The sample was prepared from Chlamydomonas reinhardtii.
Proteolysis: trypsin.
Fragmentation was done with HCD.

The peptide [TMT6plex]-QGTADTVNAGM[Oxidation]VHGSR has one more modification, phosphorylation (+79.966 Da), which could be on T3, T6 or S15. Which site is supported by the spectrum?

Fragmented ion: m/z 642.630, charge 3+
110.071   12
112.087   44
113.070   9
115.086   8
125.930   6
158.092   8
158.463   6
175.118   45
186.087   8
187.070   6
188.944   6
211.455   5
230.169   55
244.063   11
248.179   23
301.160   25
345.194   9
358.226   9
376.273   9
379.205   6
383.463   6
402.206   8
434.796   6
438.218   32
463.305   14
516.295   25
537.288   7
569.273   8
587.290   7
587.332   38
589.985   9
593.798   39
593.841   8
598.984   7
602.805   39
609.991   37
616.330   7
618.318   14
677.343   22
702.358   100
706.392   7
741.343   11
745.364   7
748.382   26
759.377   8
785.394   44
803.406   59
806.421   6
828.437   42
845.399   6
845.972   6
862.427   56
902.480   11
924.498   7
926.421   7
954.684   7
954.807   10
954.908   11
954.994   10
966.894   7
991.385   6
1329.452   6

There is a fit between b6 at 803.406 and b7 at 902.480 and S15, and none between b6 at 803.406 and b7 at 902.480 and T6. Looking at b4 at 587.332, b5 at 702.358 and b6 at 803.406, the match is with S15, not with T3. The modification is placed on S15, which gives [TMT6plex]-QGTADTVNAGM[Oxidation]VHGS[Phospho]R.

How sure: 0.99
Fragment annotation: {"imm. H": 110.07, "imm. R-NH3": 112.09, "y1-NH3": 158.09, "y1": 175.12, "intact tag": 230.17, "y3-H3PO4": 301.16, "b1": 358.23, "y4-H3PO4": 438.22, "b3": 516.30, "y5-H3PO4": 537.29, "b4": 587.33, "b5": 702.36, "y7-H3PO4": 741.34, "b6-H2O": 785.39, "b6": 803.41, "b7": 902.48, "y9-H3PO4": 926.42}